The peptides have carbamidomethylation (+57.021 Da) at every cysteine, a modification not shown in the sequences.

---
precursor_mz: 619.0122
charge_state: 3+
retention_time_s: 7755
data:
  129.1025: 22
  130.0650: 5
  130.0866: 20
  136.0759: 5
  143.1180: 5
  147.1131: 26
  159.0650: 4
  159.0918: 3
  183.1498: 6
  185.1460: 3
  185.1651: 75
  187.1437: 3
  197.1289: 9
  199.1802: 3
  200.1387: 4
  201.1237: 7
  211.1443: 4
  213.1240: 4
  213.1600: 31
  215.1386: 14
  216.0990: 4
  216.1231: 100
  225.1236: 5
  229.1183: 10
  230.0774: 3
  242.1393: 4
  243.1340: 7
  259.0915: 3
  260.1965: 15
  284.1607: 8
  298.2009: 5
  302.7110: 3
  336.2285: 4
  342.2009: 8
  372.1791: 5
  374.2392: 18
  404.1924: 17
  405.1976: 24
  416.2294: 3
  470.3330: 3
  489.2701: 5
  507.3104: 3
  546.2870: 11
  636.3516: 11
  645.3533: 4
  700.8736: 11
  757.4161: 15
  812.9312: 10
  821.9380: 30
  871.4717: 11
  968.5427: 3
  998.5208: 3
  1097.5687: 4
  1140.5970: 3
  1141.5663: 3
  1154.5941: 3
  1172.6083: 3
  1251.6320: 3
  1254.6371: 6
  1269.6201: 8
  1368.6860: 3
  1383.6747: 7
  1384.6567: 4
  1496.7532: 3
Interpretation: IVELEEELRVVGN[+0.9840]NLK - 85% / IVELEEELRVVGNN[+0.9840]LK - 15%
The fragments leave the site open.
PTMs: deamidation on N13
Calculated monoisotopic mass: 1854.0098 Da
Precursor error: +2.7 ppm
Explained intensity: 57%
Cleavages seen: 12 of 15
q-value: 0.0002
Species: Caenorhabditis elegans
Explained peaks for the first candidate: 129.10: y1-H2O; 130.09: y1-NH3; 147.11: y1; 185.17: a2; 201.12: int VE-CO; 213.16: b2; 215.14: int EL-CO; 225.12: int EL-H2O; 229.12: int VE; 230.08: int N[+0.9840]N; 243.13: int EL; 259.09: int EE; 260.20: y2; 342.20: b3; 372.18: int ELE; 374.24: y3; 489.27: y4; 507.31: y9²⁺; 546.29: y5; 636.35: y11²⁺; 645.35: y6; 700.87: y12²⁺; 757.42: y13²⁺; 812.93: y14-H2O²⁺; 821.94: y14²⁺; 871.47: y15²⁺

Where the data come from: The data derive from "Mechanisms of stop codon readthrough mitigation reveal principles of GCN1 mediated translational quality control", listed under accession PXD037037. Species in the dataset: Caenorhabditis elegans and Homo sapiens. Proteins were proteolysed with trypsin. MS/MS on Q Exactive HF, fragmentation by HCD.